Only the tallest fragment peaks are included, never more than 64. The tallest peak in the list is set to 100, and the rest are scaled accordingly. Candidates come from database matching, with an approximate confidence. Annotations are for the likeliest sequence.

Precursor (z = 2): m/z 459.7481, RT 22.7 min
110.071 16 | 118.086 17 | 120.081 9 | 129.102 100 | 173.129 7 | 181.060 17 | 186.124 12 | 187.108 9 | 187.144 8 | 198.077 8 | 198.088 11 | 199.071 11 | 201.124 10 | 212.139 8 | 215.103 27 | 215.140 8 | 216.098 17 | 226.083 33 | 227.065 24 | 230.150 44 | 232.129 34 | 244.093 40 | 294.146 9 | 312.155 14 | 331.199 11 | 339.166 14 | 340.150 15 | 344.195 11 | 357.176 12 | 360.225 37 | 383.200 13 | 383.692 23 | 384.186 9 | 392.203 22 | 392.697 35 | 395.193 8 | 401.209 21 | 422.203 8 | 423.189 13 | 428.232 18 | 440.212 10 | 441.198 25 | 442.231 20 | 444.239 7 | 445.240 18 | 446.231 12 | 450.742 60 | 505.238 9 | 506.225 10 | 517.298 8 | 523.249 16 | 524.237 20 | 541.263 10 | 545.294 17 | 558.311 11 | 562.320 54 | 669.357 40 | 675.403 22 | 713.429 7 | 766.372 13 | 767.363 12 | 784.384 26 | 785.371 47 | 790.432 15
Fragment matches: 118.086 -> y1; 187.144 -> int LT-28; 212.139 -> int TK-18; 215.103 -> y2-17; 215.140 -> int LT; 216.098 -> a2; 226.083 -> b2-18; 227.065 -> b2-17; 230.150 -> int TK; 232.129 -> y2; 244.093 -> b2; 331.199 -> int TTK; 339.166 -> b3-18; 340.150 -> b3-17; 344.195 -> int TKN; 357.176 -> b3; 360.225 -> y3; 392.203 -> b7-18^2; 392.697 -> b7-17^2; 401.209 -> b7^2; 440.212 -> b4-18; 441.198 -> b4-17; 445.240 -> int TTKN; 450.742 -> p-18^2; 541.263 -> b5-18; 545.294 -> y5-17; 562.320 -> y5; 669.357 -> b6-18; 675.403 -> y6; 784.384 -> b7-17; 790.432 -> y7
First choice: QDLTTKNV [99%]
Modifications: none | Elemental formula: C38H67N11O15 | Calculated monoisotopic mass: 917.4818 Da | Precursor error: -0.2 ppm | Protein's organism: Homo sapiens | Observed mass: 917.482 Da | Residues whose order the peaks leave open: none

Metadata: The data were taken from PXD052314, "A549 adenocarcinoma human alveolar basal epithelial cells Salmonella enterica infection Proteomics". Organisms in this study: Escherichia coli and Homo sapiens. The study asks whether proteasome-derived peptides act as antimicrobial defense peptides and how proteasome composition changes during bacterial infection. A549 lung epithelial cells were infected with Salmonella enterica for 1 or 4 hours in triplicate and analysed by whole-cell shotgun proteomics, peptidomics of proteasome-derived peptides (MAPP) and proteasome pull-down proteomics. Conditions of this sample: strain: A549; material: cells. No protease was added before measurement. Instrument used: Orbitrap Exploris 480. Fragmentation used: HCD.